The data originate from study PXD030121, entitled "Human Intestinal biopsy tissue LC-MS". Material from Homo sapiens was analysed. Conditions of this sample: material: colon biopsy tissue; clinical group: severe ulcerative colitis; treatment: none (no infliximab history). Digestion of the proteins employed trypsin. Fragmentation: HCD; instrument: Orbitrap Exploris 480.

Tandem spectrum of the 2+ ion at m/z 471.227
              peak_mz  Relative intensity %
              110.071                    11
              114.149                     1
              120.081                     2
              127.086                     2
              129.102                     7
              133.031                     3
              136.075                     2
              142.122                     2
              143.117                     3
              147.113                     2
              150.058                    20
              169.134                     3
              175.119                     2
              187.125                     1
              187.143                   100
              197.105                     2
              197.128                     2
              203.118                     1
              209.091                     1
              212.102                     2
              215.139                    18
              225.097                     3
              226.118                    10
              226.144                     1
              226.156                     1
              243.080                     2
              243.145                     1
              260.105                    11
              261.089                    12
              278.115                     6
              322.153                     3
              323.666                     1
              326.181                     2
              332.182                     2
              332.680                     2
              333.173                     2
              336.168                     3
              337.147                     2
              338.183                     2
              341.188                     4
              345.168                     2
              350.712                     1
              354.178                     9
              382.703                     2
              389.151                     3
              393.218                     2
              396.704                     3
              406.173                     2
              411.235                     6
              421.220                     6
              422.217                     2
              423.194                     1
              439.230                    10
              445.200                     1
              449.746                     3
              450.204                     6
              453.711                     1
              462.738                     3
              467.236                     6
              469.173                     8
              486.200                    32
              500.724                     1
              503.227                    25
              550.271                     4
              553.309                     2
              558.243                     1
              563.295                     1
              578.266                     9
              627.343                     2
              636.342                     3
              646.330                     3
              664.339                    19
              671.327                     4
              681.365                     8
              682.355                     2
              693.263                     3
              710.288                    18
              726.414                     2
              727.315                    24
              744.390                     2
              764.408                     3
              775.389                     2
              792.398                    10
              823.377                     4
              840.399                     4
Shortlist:
1. TLSHPQQM - confident
Theoretical neutral mass: 940.4437 Da
Explained intensity: 74%
Bond coverage: 6 of 7
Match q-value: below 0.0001
Organism: Homo sapiens
Neutral mass: 940.439 Da
Peptide ends: one end was not made by the enzyme
Order taken from the database: S3-H4
Ion assignments:
ion	m/z
Imm-H	110.071
y1	150.058
a2	187.143
int. SH-CO	197.105
b2-H2O	197.128
b2	215.139
int. SH	225.097
int. PQ	226.118
y2-H2O	260.105
y2-NH3	261.089
y2	278.115
int. SHP	322.153
b6-H2O^2+	323.666
b6^2+	332.680
int. LSH	338.183
int. PQQ	354.178
y3-NH3	389.151
b7^2+	396.704
y3	406.173
a4	411.235
b4-H2O	421.220
b4	439.230
y4-NH3	486.200
y4	503.227
a6	636.342
b6-H2O	646.330
b6	664.339
y6-NH3	710.288
y6	727.315
a7	764.408
b7	792.398
y7-NH3	823.377
y7	840.399